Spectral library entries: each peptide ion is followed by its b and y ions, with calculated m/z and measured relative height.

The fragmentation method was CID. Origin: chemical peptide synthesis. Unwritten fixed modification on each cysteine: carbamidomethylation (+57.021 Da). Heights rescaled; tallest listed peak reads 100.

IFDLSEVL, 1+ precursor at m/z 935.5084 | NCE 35
376.187 = 6 [b3], 447.245 = 2 [y4], 489.271 = 3 [b4]
560.329 = 4 [y5], 576.303 = 4 [b5], 675.356 = 6 [y6]
705.345 = 35 [b6], 804.414 = 100 [b7], 822.424 = 2 [y7]

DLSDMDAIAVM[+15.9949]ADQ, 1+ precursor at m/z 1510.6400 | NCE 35
480.176 = 3 [y4], 562.218 = 2 [b5], 579.244 = 6 [y5]
650.281 = 45 [y6], 677.245 = 7 [b6], 748.282 = 16 [b7]
763.365 = 13 [y7], 834.403 = 10 [y8], 861.366 = 36 [b8]
932.403 = 50 [b9], 949.430 = 5 [y9], 1031.471 = 100 [b10]
1080.470 = 8 [y10], 1178.507 = 43 [b11], 1195.497 = 4 [y11]
1249.544 = 40 [b12], 1282.529 = 12 [y12], 1364.571 = 35 [b13]

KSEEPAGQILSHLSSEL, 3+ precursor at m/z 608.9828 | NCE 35
261.145 = 1 [y2], 348.177 = 6 [y3], 414.198 = 1 [b8++]
435.209 = 2 [y4], 470.740 = 6 [b9++], 527.282 = 5 [b10++]
570.798 = 1 [b11++], 571.272 = 1 [b5], 639.328 = 3 [b12++]
685.352 = 1 [y6], 695.870 = 12 [b13++], 739.386 = 48 [b14++]
740.886 = 7 [y14++], 772.384 = 3 [y7], 782.902 = 15 [b15++]
827.389 = 2 [b8], 847.423 = 100 [b16++], 848.923 = 17 [y16++]
885.468 = 3 [y8], 940.473 = 1 [b9]

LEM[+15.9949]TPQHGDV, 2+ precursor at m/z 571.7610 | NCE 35
233.113 = 1 [y2], 243.134 = 24 [b2], 290.135 = 2 [y3]
326.656 = 9 [y6++], 377.180 = 2 [y7++], 390.169 = 15 [b3]
427.194 = 21 [y4], 450.698 = 25 [y8++], 455.708 = 7 [b8++]
491.217 = 38 [b4], 513.221 = 100 [b9++], 515.219 = 19 [y9++]
555.252 = 32 [y5], 588.270 = 4 [b5], 652.305 = 88 [y6]
716.328 = 9 [b6], 753.353 = 51 [y7], 853.387 = 9 [b7]
900.388 = 64 [y8], 910.409 = 4 [b8], 1025.436 = 4 [b9]
1029.431 = 5 [y9]

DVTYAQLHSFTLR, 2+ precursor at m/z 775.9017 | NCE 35
288.203 = 3 [y2], 316.150 = 7 [b3], 380.709 = 2 [y6++]
389.251 = 12 [y3], 437.251 = 2 [y7++], 464.730 = 2 [b8++]
479.214 = 6 [b4], 501.280 = 4 [y8++], 536.319 = 38 [y4]
550.251 = 15 [b5], 618.330 = 35 [y10++], 623.351 = 82 [y5]
632.304 = 3 [b11++], 668.854 = 99 [y11++], 678.309 = 10 [b6]
688.846 = 14 [b12++], 718.388 = 40 [y12++], 760.410 = 100 [y6]
791.393 = 13 [b7], 873.494 = 61 [y7], 928.452 = 34 [b8]
1001.553 = 66 [y8], 1015.484 = 14 [b9], 1072.590 = 57 [y9]
1162.553 = 16 [b10], 1235.653 = 15 [y10], 1263.600 = 4 [b11]
1336.701 = 7 [y11], 1376.684 = 5 [b12]

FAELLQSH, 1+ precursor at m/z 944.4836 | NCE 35
348.155 = 24 [b3], 371.167 = 37 [y3], 461.239 = 44 [b4]
484.251 = 54 [y4], 574.324 = 89 [b5], 597.336 = 63 [y5]
702.382 = 80 [b6], 726.378 = 59 [y6], 789.414 = 100 [b7]
797.415 = 24 [y7]

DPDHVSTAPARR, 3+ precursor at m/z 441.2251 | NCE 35
213.087 = 11 [b2], 250.159 = 16 [y4++], 328.114 = 11 [b3]
379.717 = 53 [y7++], 402.257 = 5 [y3], 429.251 = 100 [y8++]
497.781 = 84 [y9++], 499.310 = 11 [y4], 555.294 = 53 [y10++]
564.241 = 5 [b5]

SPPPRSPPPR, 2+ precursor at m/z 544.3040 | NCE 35
175.119 = 6 [y1], 185.092 = 7 [b2], 272.172 = 2 [y2]
282.145 = 5 [b3], 360.195 = 4 [b7++], 369.224 = 4 [y3]
379.198 = 7 [b4], 403.735 = 5 [y7++], 408.722 = 15 [b8++]
452.262 = 71 [y8++], 457.248 = 8 [b9++], 466.277 = 45 [y4]
500.788 = 31 [y9++], 535.299 = 100 [b5], 553.309 = 25 [y5]
622.331 = 16 [b6], 709.410 = 2 [y6], 719.383 = 5 [b7]
806.463 = 12 [y7], 816.436 = 6 [b8], 903.516 = 8 [y8]
913.489 = 11 [b9]

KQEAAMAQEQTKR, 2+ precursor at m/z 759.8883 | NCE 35
257.161 = 7 [b2], 303.214 = 3 [y2], 386.203 = 7 [b3]
404.262 = 9 [y3], 457.241 = 4 [b4], 496.253 = 2 [y8++]
528.278 = 11 [b5], 532.320 = 28 [y4], 558.261 = 2 [b10++]
567.290 = 8 [y10++], 631.812 = 23 [y11++], 659.318 = 17 [b6]
661.363 = 28 [y5], 695.841 = 100 [y12++], 730.355 = 26 [b7]
789.421 = 56 [y6], 858.414 = 7 [b8], 860.458 = 76 [y7]
987.456 = 22 [b9], 991.499 = 74 [y8], 1062.536 = 52 [y9]
1115.515 = 8 [b10], 1133.573 = 61 [y10], 1216.563 = 4 [b11]
1262.616 = 51 [y11], 1344.658 = 22 [b12], 1390.674 = 8 [y12]

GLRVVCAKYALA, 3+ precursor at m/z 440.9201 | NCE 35
327.214 = 1 [b3], 343.194 = 4 [b6++], 378.713 = 1 [b7++]
398.705 = 2 [y7++], 426.282 = 3 [b4], 525.351 = 4 [b5]
559.811 = 15 [b10++], 575.824 = 2 [y10++], 616.353 = 100 [b11++]
636.372 = 2 [y6], 685.381 = 2 [b6], 756.419 = 5 [b7]

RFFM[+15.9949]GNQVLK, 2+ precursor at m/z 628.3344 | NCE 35
260.197 = 44 [y2], 385.176 = 22 [b6++], 449.205 = 67 [b7++]
451.245 = 11 [b3], 476.750 = 11 [y8++], 498.740 = 44 [b8++]
598.281 = 11 [b4], 601.367 = 33 [y5], 897.404 = 56 [b7]
996.472 = 100 [b8], 1109.556 = 89 [b9]